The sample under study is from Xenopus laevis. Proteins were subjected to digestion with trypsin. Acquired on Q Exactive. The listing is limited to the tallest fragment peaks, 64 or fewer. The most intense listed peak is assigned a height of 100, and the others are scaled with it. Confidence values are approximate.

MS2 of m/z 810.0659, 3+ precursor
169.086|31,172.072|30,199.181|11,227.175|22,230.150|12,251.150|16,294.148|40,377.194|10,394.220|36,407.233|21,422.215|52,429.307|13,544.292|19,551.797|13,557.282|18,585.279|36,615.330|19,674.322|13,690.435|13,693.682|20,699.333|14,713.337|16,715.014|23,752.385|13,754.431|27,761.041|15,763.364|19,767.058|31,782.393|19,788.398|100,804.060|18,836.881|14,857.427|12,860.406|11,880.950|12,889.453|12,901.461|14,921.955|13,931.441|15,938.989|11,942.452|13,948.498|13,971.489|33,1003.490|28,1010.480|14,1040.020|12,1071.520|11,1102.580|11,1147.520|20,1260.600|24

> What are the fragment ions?
172.072 b2; 422.215 b4; 585.279 b5; 713.337 b6; 860.406 b7; 931.441 b8; 1147.520 b10; 1260.600 b11; 699.333 b12++; 763.364 b13++; 394.220 a4; 557.282 a5; 804.060 parent-H2O+++

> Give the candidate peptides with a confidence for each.
GNLHYQFASELHQMPFHLMK
Confidence in the match: 90%
Next best: -

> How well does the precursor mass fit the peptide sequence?
theoretical_mz=810.0612; error=+5.9 ppm.

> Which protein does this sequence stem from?
Vitellogenin-A1 (LOC108714181, A0A1L8GLM1), residues 283 to 302.

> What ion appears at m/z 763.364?
The peak at m/z 763.364 is assigned to b13++, which represents the first 13 residues (GNLHYQFASELHQ), charge 2+.

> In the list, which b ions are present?
b2, b4, b5, b6, b7, b8, b10, b11, b12 and b13.